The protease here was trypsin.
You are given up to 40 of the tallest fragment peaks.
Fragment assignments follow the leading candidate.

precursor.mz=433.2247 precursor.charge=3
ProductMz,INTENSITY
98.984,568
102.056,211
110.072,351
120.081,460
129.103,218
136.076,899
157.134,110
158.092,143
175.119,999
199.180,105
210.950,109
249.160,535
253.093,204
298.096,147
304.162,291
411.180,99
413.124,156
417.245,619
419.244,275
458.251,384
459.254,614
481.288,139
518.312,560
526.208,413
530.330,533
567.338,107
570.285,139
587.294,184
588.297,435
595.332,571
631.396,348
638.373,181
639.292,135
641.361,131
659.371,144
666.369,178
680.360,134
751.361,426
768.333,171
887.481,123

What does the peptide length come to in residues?
10 amino acid residues.

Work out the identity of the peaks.
102.056 [E immonium], 110.072 [H immonium], 158.092 [y_1-NH3], 175.119 [y_1], 304.162 [y_2], 411.180 [b_3], 413.124 [int C(cam)HD], 417.245 [y_3], 526.208 [b_4], 530.330 [y_4], 639.292 [b_5], 641.361 [y_5-H2O], 659.371 [y_5], 768.333 [b_6], 887.481 [y_7]

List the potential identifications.
- LC(cam)HDLELLER | 99%

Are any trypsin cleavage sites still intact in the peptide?
None were missed.

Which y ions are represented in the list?
y1, y2, y3, y4, y5 and y7.

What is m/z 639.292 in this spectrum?
The signal at m/z 639.292 corresponds to b_5, namely the first 5 residues (LCHDL), charge 1+.